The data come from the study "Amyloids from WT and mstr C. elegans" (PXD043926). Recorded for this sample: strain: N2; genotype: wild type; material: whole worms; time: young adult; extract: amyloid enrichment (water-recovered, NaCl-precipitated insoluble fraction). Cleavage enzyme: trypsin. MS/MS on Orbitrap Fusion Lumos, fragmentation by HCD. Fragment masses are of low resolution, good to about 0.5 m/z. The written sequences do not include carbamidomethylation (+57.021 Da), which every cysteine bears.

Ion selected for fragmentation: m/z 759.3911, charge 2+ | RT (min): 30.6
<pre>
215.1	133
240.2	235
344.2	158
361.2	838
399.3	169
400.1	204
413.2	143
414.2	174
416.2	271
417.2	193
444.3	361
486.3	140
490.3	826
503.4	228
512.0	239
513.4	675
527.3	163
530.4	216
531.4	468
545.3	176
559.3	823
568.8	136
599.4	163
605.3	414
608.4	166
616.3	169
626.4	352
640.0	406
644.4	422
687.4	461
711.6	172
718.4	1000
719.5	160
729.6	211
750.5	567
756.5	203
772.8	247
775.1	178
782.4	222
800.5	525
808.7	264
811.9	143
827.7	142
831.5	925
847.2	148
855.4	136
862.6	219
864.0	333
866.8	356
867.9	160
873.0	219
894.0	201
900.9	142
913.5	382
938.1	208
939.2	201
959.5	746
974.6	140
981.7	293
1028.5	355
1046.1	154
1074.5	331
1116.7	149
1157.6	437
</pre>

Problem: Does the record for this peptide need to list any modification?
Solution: Yes. Mods: cyclisation to pyroglutamate on the N-terminus.

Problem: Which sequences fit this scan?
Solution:
- [-17.0265]-QKGFDKIIDEWR (confident, 99%)

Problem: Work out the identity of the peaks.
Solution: 361.2 y2; 490.3 y3; 605.3 y4; 718.4 y5; 831.5 y6; 959.5 y7; 1074.5 y8; 640.0 y10++; 240.2 b2; 444.3 b4; 559.3 b5; 687.4 b6; 800.5 b7; 913.5 b8; 1028.5 b9; 1157.6 b10; 782.4 b7-H2O; 344.2 y2-NH3 or b6++; 416.2 a4 or y6++; 750.5 precursor-H2O++; 719.5 y5 13C